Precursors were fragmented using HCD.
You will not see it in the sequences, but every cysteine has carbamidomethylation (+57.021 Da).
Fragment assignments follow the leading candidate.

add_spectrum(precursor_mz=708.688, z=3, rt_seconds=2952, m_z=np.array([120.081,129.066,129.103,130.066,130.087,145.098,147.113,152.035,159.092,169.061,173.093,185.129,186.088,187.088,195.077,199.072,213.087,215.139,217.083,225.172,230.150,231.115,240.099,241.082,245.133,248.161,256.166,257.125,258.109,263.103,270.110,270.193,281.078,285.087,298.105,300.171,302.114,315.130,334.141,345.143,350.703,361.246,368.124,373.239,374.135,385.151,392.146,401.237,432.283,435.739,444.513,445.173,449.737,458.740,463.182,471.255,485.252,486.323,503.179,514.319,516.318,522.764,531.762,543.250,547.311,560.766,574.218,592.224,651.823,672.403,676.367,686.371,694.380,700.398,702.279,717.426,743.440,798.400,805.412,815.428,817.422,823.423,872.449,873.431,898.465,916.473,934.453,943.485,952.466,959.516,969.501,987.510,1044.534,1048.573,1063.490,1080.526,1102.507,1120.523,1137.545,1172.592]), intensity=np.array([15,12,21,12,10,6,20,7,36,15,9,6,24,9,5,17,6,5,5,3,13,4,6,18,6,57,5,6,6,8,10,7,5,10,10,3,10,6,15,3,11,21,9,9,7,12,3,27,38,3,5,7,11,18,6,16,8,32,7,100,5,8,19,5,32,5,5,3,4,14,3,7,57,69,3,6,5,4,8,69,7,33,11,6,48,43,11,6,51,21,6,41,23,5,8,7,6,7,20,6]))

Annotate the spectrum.
y1 +K (147.113), y2 +T (248.161), y3 +I (361.246), y4 +A (432.283), y5 +D (547.311), y6 +F (694.380), y7 +E (823.423), y8 +E (952.466), y9 +Q (1080.526), y10 +G (1137.545), b2 +RL (270.193), b3 +M (401.237), b4 +L (514.319), b5 +W (700.398), b5²⁺ (350.703), b6 +D (815.428), b7 +T (916.473), b7²⁺ (458.740), b8 +A (987.510), b9 +G (1044.534), b10 +Q (1172.592), y1-H2O (129.103), y1-NH3 (130.087), y2-H2O (230.150), y6-H2O (676.367), y7-H2O (805.412), y8-H2O (934.453), y9-NH3 (1063.490), y9-H2O²⁺ (531.762), y10-NH3 (1120.523), y10-NH3²⁺ (560.766), b6-NH3 (798.400), b7-H2O (898.465), b7-H2O²⁺ (449.737), b8-H2O (969.501), b8-H2O²⁺ (485.252), a3 (373.239), a4 (486.323), a5 (672.403), a8 (959.516), int(AG) (129.066), int(TA-CO) (145.098), int(TA) (173.093), int(AI) (185.129), int(GQ) (186.088), int(DT-H2O) (199.072), int(IT) (215.139), int(DT) (217.083), int(QE-H2O) (240.099), int(LM) (245.133), int(AGQ) (257.125), int(QE) (258.109), int(FD) (263.103), int(LW) (300.171), int(WD) (302.114), int(GQE) (315.130), int(FDA) (334.141), int(DTAG) (345.143), int(EFD-H2O) (374.135), int(EFD) (392.146), int(EFDA) (463.182), F immonium (120.081), W immonium (159.092)

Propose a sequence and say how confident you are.
RLMLWDTAGQEEFDAITK [0.99]